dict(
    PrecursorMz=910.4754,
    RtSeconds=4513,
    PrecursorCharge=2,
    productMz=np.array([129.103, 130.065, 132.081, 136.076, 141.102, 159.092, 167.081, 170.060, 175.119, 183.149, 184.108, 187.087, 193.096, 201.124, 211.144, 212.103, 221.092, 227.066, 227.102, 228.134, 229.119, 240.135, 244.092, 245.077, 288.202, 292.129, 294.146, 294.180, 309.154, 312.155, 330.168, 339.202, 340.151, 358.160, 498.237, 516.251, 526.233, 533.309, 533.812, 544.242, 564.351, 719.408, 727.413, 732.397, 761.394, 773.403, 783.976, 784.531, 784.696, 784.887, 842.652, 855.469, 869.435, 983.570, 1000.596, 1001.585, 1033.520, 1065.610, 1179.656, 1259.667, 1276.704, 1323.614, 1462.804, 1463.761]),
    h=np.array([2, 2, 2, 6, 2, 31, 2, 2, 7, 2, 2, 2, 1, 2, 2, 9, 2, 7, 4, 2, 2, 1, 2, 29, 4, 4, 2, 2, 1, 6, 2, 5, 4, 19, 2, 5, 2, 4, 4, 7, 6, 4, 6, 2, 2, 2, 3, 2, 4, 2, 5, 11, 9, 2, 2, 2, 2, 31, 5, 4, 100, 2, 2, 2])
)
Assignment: EDLWPNPLQYYLLR
Assignment confidence: secure, 99%
Elemental formula: C87H126N20O23
Precursor mass error: +3.2 ppm
Peak annotations:
  175.119 y1
  288.202 y2
  564.351 y4
  727.413 y5
  855.469 y6
  1065.610 y8
  533.309 y8++
  1179.656 y9
  1276.704 y10
  245.077 b2
  358.160 b3
  544.242 b4
  1259.667 y10-NH3
  227.066 b2-H2O
  340.151 b3-H2O
  526.233 b4-H2O
  330.168 a3
  183.149 PL-CO internal
  184.108 PN-CO internal
  201.124 DL-CO internal
  211.144 PL internal
  212.103 PN internal
  229.119 DL internal
  292.129 QY internal
  309.154 PNP internal
  339.202 PLQ internal
  136.076 Imm-Y
  159.092 Imm-W
  533.812 y8++ isotope

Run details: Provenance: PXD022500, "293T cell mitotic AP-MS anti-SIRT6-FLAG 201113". Sample from Homo sapiens. The study asks how SIRT6 and the anaphase-promoting complex (APC/C) regulate each other during mitosis. HEK293T cells stably expressing FLAG-tagged SIRT6 or an empty vector were arrested in mitosis with paclitaxel, and anti-FLAG immunoprecipitates were analysed by affinity purification mass spectrometry to find SIRT6 interaction partners. Experimental condition: strain: HEK293T; material: cells; treatment: paclitaxel (mitotic arrest); time: mitosis; medium: DMEM with 10% fetal bovine serum; extract: anti-FLAG immunoprecipitation, in-gel digest. Cleaved with trypsin. Peptides were fragmented with HCD and the spectra were recorded on Q Exactive HF.